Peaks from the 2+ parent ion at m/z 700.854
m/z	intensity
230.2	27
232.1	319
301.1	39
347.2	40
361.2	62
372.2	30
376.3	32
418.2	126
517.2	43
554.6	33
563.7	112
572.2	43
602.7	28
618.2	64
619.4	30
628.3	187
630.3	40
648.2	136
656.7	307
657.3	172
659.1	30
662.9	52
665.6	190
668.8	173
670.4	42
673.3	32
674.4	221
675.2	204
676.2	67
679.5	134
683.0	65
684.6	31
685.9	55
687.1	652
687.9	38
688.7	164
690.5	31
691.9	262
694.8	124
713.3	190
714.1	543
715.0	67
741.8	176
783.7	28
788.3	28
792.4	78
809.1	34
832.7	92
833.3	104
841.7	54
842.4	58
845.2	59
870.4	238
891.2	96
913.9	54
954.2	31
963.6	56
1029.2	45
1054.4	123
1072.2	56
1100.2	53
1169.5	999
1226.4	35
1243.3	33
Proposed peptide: (tmt)-AASLDGFYN(deam)GR (confidence 0.99)
PTMs: a TMT 6/10/11-plex tag on the N-terminus and deamidation on N9
Formula: C59[13C]4H94N15[15N]O20
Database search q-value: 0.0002
Taxon: Mus musculus
Observed mass: 1399.693 Da
Peak annotations: [(232.1, "y2"), (301.1, "b1"), (347.2, "y3"), (372.2, "b2"), (572.2, "b4"), (657.3, "y5"), (687.1, "b5"), (691.9, "prec-H2O²⁺"), (714.1, "y6"), (715.0, "y6 13C"), (891.2, "b7"), (1029.2, "y9"), (1054.4, "b8"), (1169.5, "b9"), (1226.4, "b10")]

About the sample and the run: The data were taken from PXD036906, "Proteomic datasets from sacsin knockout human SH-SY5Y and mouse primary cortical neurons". The sample is from Mus musculus. Proteins were proteolysed with trypsin. The peptide ions were fragmented by CID. Expect fragment mass errors of up to 0.5 m/z.